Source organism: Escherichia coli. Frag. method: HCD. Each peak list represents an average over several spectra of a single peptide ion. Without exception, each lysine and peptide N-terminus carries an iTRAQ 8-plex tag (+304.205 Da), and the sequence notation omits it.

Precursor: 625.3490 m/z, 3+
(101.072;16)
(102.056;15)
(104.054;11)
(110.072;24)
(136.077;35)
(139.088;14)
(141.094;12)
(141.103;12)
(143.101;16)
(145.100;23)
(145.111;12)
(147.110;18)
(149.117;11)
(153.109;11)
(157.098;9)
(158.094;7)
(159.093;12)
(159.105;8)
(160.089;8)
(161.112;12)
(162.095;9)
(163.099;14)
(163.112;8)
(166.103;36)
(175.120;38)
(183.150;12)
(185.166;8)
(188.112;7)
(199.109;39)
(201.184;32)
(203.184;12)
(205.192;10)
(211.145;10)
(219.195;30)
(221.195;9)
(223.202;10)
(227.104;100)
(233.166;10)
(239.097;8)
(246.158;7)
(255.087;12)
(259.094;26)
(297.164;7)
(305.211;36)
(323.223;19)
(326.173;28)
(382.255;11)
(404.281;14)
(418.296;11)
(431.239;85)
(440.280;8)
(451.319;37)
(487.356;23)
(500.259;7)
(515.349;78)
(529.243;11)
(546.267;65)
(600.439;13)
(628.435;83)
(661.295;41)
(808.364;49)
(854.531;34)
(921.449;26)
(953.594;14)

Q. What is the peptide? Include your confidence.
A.
1) PLLPEVLFDN[+0.9840]GQAR (high)

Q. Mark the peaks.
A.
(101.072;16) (Q immonium)
(102.056;15) (E immonium)
(104.054;11) (none)
(110.072;24) (none)
(136.077;35) (none)
(139.088;14) (none)
(141.094;12) (none)
(141.103;12) (none)
(143.101;16) (none)
(145.100;23) (none)
(145.111;12) (none)
(147.110;18) (none)
(149.117;11) (none)
(153.109;11) (none)
(157.098;9) (none)
(158.094;7) (y1-NH3)
(159.093;12) (none)
(159.105;8) (none)
(160.089;8) (none)
(161.112;12) (none)
(162.095;9) (none)
(163.099;14) (none)
(163.112;8) (none)
(166.103;36) (none)
(175.120;38) (y1)
(183.150;12) (int LP-CO)
(185.166;8) (none)
(188.112;7) (none)
(199.109;39) (int PE-CO)
(201.184;32) (none)
(203.184;12) (none)
(205.192;10) (none)
(211.145;10) (int LP)
(219.195;30) (none)
(221.195;9) (none)
(223.202;10) (none)
(227.104;100) (int PE)
(233.166;10) (none)
(239.097;8) (none)
(246.158;7) (y2)
(255.087;12) (none)
(259.094;26) (none)
(297.164;7) (none)
(305.211;36) (cleaved tag)
(323.223;19) (none)
(326.173;28) (int PEV)
(382.255;11) (none)
(404.281;14) (none)
(418.296;11) (none)
(431.239;85) (y4)
(440.280;8) (none)
(451.319;37) (none)
(487.356;23) (a2)
(500.259;7) (none)
(515.349;78) (b2)
(529.243;11) (y5-NH3)
(546.267;65) (y5)
(600.439;13) (a3)
(628.435;83) (b3)
(661.295;41) (y6)
(808.364;49) (y7)
(854.531;34) (b5)
(921.449;26) (y8)
(953.594;14) (none)

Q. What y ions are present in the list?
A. y1, y2, y4, y5, y6, y7 and y8.

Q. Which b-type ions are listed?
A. b2, b3 and b5.